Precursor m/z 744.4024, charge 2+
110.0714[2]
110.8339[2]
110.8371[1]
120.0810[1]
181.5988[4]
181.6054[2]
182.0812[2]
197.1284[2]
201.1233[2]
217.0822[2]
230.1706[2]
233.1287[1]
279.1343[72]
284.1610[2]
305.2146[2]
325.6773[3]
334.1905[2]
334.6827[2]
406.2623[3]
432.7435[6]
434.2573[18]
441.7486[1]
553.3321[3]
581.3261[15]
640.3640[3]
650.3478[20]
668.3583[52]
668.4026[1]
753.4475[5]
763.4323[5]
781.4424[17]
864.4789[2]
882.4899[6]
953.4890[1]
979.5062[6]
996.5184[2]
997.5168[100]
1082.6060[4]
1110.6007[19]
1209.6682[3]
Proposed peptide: (tmtpro)-EFSITDLVPY (99%)
Chemical formula: C64[13C]7H107N11[15N]2O21
Monoisotopic mass: 1486.7880 Da
Matched intensity: 91%
Backbone bonds with an ion: 9 of 9
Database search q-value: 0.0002
Measured neutral mass: 1486.790 Da
Specificity: one end was not made by the enzyme
Residues whose order the peaks leave open: none
Assignments:
120.0810: Imm-F
182.0812: y1+
197.1284: VP internal
201.1233: SI internal
217.0822: TD internal
279.1343: y2+
305.2146: intact tag
406.2623: a1+
434.2573: b1+
553.3321: a2+
581.3261: b2+
640.3640: a3+
650.3478: b3-H2O+
668.3583: b3+
753.4475: a4+
763.4323: b4-H2O+
781.4424: b4+
864.4789: b5-H2O+
882.4899: b5+
979.5062: b6-H2O+
997.5168: b6+
1082.6060: a7+
1110.6007: b7+
1209.6682: b8+

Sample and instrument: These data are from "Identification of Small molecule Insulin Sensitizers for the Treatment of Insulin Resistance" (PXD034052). The sample was sourced from Mus musculus. The protein sample was treated with trypsin for digestion. Recorded with HCD fragmentation (instrument: Orbitrap Eclipse).